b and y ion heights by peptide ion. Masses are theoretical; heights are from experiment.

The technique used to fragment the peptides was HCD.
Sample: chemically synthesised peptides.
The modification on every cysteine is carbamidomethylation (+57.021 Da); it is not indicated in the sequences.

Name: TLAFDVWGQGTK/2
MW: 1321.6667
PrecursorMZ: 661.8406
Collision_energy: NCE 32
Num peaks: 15
147.1128 3 y1
215.1390 81 b2
248.1605 2 y2
286.1761 33 b3
305.1819 11 y3
433.2445 6 b4
490.2620 38 y5
548.2715 4 b5
647.3399 1 b6
676.3413 50 y6
775.4097 27 y7
890.4407 49 b8
1037.5051 54 y9
1108.5422 100 y10
1221.6262 2 y11

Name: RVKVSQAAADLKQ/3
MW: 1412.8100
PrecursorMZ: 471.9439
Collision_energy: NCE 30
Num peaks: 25
147.0764 85 y1
256.1768 5 b2
275.1714 21 y2
285.6897 2 b5(2+)
349.7190 4 b6(2+)
384.2718 7 b3
385.2376 12 b7(2+)
388.2554 24 y3
420.7561 13 b8(2+)
456.2747 7 b9(2+)
483.3402 11 b4
503.2824 8 y4
513.7881 100 b10(2+)
570.3302 12 b11(2+)
574.3195 17 y5
634.3777 11 b12(2+)
645.3566 19 y6
698.4308 7 b6
716.3937 14 y7
769.4679 5 b7
840.5050 3 b8
911.5421 3 b9
931.4843 1 y9
1026.5691 20 b10
1139.6531 9 b11

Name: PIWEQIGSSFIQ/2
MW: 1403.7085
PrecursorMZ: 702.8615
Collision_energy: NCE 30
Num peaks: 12
147.0764 100 y1
211.1441 5 b2
260.1605 36 y2
397.2234 8 b3
526.2660 9 b4
638.3144 4 y6
654.3246 23 b5
751.3985 6 y7
767.4086 16 b6
911.4622 4 b8
998.4942 6 b9
1145.5626 7 b10

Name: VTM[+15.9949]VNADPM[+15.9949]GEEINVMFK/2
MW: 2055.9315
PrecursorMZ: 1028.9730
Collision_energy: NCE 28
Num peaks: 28
147.1128 5 y1
294.1812 17 y2
348.1588 41 b3
425.2217 40 y3
447.2272 22 b4
524.2901 7 y4
561.2701 15 b5
632.3073 23 b6
638.3331 20 y5
655.8096 14 y11(2+)
713.3231 2 y12(2+)
747.3342 34 b7
751.4171 10 y6
805.8631 1 y14(2+)
855.3973 2 y15(2+)
880.4597 11 y7
928.9150 5 y16(2+)
979.4388 4 y17(2+)
991.4223 2 b9
1009.5023 2 y8
1066.5238 14 y9
1213.5592 4 y10
1306.5289 2 b12
1310.6119 100 y11
1425.6389 31 y12
1496.6760 13 y13
1610.7189 17 y14
1709.7874 2 y15